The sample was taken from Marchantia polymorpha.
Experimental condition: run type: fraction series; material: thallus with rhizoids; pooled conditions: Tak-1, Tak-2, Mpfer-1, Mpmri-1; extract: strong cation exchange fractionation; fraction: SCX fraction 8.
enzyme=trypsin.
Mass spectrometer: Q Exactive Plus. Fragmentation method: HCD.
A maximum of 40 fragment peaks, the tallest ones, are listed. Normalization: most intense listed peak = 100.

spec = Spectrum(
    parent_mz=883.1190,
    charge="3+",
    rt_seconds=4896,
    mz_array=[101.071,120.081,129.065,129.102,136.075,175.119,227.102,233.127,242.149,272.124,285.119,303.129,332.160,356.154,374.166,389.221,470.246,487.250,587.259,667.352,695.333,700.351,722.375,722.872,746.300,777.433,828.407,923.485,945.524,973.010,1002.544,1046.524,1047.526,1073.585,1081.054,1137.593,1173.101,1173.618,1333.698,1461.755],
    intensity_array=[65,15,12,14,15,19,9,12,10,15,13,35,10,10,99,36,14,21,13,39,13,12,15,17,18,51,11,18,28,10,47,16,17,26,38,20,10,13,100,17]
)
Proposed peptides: {"SSQAITDVGDVIQPYAGPAPPIGTHR": "confident"}
Mods: none
Monoisotopic mass: 2646.3402 Da
Precursor error: -1.9 ppm
Cleavages seen: 13 of 25
Order not shown by the fragments: S1-Q3, T6-D7, G9-I12, P14-Y15, P18-A19, P20-I22, G23-H25
Fragment assignments: imm Q (101.071); int(AG) (129.065); imm Y (136.075); y1 (175.119); int(IQ) (242.149); int(DVG) (272.124); b3-H2O (285.119); b3 (303.129); int(PYA) (332.160); b4-H2O (356.154); b4 (374.166); y7++ (389.221); y4 (470.246); b5 (487.250); y13++ (667.352); y14-H2O++ (722.375); y14-NH3++ (722.872); y7 (777.433); y18++ (923.485); y9 (945.524); y19++ (973.010); y10 (1002.544); y11 (1073.585); y21++ (1081.054); y22++ (1137.593); y13 (1333.698); y14 (1461.755)